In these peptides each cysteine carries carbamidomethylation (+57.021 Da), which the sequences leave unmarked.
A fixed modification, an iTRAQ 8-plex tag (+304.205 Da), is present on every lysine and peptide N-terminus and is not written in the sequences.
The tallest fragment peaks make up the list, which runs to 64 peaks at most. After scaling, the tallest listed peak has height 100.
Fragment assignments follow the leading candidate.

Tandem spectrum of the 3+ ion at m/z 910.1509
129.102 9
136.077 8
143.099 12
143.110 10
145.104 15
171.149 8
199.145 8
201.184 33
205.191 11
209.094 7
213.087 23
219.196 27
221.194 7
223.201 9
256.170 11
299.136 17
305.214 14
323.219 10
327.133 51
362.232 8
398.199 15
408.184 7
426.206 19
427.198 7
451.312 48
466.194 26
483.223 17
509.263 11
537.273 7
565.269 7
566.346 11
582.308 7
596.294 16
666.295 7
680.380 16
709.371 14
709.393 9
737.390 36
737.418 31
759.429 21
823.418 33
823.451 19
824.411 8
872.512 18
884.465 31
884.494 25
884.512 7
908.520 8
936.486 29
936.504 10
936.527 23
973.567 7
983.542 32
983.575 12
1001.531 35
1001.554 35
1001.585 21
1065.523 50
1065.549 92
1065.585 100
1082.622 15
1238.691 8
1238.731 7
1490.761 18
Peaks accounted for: 213.087: internal-PD, 362.232: b1, 451.312: y1, 509.263: b2, 566.346: y2, 596.294: b3, 680.380: y3, 709.393: b4, 737.418: y4, 759.429: b5-CH4SO, 823.418: b5, 823.451: y13-H2O++, 872.512: b6-CH4SO, 884.465: y5, 936.504: b6, 983.542: y6, 1001.531: y16-H2O++, 1001.554: b7-CH4SO, 1065.549: b7, 1065.585: y7-NH3, 1082.622: y7, 1238.691: y9, 1490.761: b11
Assignment: GM[Oxidation]SLNLEPDNVGVVVFGNDK, very high, 99%
Calculated monoisotopic mass: 2727.4363 Da; Mass error: -2.0 ppm; Matched intensity: 50%; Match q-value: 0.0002; Protein's organism: Felis catus; Precursor neutral mass: 2727.431 Da; Order not fixed by the main ion series: P8-V11, G12-V13

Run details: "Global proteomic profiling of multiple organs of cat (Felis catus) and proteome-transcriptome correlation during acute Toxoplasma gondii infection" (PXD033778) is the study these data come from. Sample from Felis catus. Recorded for this sample: time: 7 days post-infection. Enzyme used for proteolysis: trypsin. Run on TripleTOF 5600.